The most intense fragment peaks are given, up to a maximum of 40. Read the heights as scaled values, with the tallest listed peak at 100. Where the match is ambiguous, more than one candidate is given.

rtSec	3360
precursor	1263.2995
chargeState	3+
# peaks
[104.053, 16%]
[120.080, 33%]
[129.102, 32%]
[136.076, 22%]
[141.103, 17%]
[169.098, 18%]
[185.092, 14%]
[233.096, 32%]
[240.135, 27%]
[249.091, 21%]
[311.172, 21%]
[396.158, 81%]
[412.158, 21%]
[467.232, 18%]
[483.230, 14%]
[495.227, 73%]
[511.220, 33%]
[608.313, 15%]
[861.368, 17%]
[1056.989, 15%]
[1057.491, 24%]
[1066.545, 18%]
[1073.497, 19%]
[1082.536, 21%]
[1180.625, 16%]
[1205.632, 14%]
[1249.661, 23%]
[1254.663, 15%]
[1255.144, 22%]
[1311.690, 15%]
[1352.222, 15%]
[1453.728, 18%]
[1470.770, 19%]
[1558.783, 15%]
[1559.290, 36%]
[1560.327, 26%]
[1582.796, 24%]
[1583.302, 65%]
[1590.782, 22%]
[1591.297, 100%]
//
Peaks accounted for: 396.158: b3 | 495.227: b4 | 120.080: imm F | 233.096: b2 | 136.076: imm Y | 1590.782: y29++ | 1082.536: y9 | 467.232: a4 | 104.053: imm M | 608.313: b5
Matches:
1. TMYVIPFCMGPLDSPLAKIGIEITDSPYVVTNM(+15.99)R: 35%
2. TMYVIPFCM(+15.99)GPLDSPLAKIGIEITDSPYVVTNMR: 25%
Positional isomers that this scan does not fully resolve.
Neutral mass: 3786.877 Da

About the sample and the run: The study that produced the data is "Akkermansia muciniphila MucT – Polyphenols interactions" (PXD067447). The origin of the sample is Akkermansia muciniphila ATCC BAA-835. The proteins underwent trypsin digestion. Acquisition: HCD on Orbitrap Exploris 480.